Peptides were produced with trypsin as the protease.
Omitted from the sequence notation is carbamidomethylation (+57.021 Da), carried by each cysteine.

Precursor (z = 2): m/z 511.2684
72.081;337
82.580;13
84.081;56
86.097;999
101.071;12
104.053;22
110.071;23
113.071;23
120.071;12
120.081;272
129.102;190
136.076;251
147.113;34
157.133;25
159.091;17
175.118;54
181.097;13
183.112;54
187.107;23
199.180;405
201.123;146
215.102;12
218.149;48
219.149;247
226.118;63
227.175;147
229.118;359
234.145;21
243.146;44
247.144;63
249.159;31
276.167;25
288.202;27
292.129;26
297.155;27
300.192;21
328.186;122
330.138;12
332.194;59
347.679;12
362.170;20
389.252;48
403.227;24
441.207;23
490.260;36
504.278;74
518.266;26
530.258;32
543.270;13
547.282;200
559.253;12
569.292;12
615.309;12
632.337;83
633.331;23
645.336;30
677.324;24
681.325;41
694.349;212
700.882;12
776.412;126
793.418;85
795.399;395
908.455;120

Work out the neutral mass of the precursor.
Evaluating 2 × (m/z − 1.00728) gives 1020.522 Da.

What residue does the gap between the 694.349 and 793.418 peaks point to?
The residue matching the gap of 99.069 is valine (V), residue mass 99.068.

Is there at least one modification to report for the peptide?
No, none.

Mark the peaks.
218.15,y2
332.19,y3
403.23,y4
490.26,y5
547.28,y6
694.35,y7
347.68,y7^2
793.42,y8
229.12,b2
328.19,b3
530.26,y6-NH3
677.32,y7-NH3
201.12,a2
300.19,a3
187.11,internal-DV-CO
215.10,internal-DV
219.15,internal-VF-CO
243.15,internal-NK
247.14,internal-VF
292.13,internal-FGS
330.14,internal-GSAN
362.17,internal-DVF
72.08,Imm-V
84.08,Imm-K-NH3
86.10,Imm-L/I
120.08,Imm-F

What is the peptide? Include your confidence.
- IDVFGSANKA (confidence 99%)